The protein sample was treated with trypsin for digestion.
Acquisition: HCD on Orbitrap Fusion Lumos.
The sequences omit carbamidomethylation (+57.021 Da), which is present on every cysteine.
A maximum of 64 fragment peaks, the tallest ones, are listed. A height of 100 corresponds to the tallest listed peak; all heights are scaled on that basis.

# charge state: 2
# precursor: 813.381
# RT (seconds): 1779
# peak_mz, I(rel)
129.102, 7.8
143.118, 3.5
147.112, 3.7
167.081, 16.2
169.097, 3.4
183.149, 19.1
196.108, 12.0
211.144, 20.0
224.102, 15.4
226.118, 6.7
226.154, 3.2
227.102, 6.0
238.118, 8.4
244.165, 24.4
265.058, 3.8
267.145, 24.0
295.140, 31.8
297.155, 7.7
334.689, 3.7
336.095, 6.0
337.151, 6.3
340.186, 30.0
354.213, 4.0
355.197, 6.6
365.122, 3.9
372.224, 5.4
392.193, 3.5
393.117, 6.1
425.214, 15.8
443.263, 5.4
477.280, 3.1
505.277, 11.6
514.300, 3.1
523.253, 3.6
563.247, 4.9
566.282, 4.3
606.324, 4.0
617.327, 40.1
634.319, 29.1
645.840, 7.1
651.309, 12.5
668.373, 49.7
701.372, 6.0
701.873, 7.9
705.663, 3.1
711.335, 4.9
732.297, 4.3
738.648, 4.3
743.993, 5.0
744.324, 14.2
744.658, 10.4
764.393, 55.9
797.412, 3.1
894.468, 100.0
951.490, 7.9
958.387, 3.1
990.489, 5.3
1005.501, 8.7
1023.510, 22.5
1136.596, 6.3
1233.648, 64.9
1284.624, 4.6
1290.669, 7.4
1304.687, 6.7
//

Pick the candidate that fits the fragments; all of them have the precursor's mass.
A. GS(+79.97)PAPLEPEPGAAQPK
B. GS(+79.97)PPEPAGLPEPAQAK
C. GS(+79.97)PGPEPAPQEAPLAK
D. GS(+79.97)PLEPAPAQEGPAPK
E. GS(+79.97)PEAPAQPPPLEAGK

A
Matched ions (b and y): 17 for A, 4 for B, 3 for C, 7 for D and 3 for E.

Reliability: very high
Fragment assignments: 129.10 -> y1-H2O+ | 147.11 -> y1+ | 169.10 -> internal PA | 183.15 -> internal PL-CO | 211.14 -> internal PL | 224.10 -> b3-H3PO4+ | 226.12 -> internal QP | 226.15 -> y2-H2O+ | 227.10 -> internal EP | 244.17 -> y2+ | 265.06 -> internal S(+79.97)P | 295.14 -> b4-H3PO4+ | 297.16 -> internal AQP | 336.10 -> internal S(+79.97)PA | 340.19 -> internal PLE | 354.21 -> y3-H2O+ | 355.20 -> y3-NH3+ | 365.12 -> a4+ | 372.22 -> y3+ | 392.19 -> b5-H3PO4+ | 393.12 -> b4+ | 425.21 -> internal PGAAQ | 443.26 -> y4+ | 505.28 -> b6-H3PO4+ | 514.30 -> y5+ | 523.25 -> internal PEPGAA | 566.28 -> internal PLEPE | 617.33 -> y12++ | 634.32 -> b7-H3PO4+ | 668.37 -> y7+ | 701.37 -> y14++ | 701.87 -> y14++ 13C | 732.30 -> b7+ | 764.39 -> p-H3PO4++ | 797.41 -> y8+ | 894.47 -> y9+ | 958.39 -> b9+ | 1005.50 -> y10-H2O+ | 1023.51 -> y10+ | 1136.60 -> y11+ | 1233.65 -> y12+ | 1284.62 -> b14-H3PO4+ | 1304.69 -> y13+